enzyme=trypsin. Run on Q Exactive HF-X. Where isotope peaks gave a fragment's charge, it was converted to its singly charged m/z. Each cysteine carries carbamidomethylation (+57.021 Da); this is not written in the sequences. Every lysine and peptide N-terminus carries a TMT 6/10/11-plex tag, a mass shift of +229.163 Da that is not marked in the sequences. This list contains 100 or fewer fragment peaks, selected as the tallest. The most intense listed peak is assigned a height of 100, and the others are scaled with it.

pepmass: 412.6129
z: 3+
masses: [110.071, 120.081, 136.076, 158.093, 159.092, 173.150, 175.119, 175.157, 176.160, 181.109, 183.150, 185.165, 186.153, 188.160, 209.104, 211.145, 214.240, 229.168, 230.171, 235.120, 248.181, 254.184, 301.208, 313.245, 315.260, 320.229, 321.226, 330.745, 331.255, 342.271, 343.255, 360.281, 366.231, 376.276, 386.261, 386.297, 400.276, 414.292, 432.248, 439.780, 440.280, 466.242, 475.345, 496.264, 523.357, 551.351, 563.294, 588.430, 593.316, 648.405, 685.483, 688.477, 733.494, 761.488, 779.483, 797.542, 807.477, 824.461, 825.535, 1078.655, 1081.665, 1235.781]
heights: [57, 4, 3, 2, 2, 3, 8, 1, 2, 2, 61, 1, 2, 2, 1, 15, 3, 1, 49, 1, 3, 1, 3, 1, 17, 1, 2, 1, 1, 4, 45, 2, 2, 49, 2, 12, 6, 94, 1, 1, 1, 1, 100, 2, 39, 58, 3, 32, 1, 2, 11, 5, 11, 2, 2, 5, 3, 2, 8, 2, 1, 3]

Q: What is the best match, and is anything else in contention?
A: IAHPIVK (prob. 99%)

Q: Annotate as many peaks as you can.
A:
110.071 → H immonium
181.109 → int AH-CO
183.150 → int PI-CO
209.104 → int AH
211.145 → int PI
229.168 → y4^3+
230.171 → tag ion
235.120 → int HP
315.260 → a1
343.255 → b1
376.276 → y1
386.297 → a2
414.292 → b2
475.345 → y2
523.357 → a3
551.351 → b3
588.430 → y3
648.405 → b4
685.483 → y4
733.494 → a5
761.488 → b5